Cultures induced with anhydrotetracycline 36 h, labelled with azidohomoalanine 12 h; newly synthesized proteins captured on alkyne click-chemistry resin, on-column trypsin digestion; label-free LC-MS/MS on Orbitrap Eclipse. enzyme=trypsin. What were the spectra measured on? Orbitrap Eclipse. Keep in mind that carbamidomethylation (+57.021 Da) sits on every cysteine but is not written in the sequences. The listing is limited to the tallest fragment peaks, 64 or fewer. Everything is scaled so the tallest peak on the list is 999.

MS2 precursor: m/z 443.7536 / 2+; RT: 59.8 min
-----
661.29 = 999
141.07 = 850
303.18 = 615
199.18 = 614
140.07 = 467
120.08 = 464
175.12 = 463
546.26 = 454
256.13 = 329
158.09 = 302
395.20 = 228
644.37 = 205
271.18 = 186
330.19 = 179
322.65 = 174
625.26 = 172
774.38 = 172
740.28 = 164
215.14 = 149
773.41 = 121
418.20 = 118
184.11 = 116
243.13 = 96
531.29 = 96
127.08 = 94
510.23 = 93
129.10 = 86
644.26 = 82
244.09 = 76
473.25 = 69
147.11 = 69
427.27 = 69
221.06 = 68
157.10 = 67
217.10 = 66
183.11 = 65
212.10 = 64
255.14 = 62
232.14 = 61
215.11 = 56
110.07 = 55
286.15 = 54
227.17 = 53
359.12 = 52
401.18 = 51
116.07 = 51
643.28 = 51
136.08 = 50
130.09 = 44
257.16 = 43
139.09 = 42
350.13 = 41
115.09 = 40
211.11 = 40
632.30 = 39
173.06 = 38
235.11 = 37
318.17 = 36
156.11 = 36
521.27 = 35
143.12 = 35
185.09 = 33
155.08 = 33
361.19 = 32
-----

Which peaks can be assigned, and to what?
y1-NH3 at 158.09, y1 at 175.12, a2 at 215.14, b2 at 243.13, internal-DGA at 244.09, y3-NH3 at 286.15, y3 at 303.18, y4-NH3 at 401.18, y4 at 418.20, y5 at 531.29, y6 at 644.37, y7 at 773.41

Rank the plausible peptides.
IELIDGAR - 0.99
Another precursor seems to contribute: FDDDYGR, charge 2, m/z 444.18; its peaks: y2 at 232.14, y3 at 395.20, y4 at 510.23, y5 at 625.26, y6 at 740.28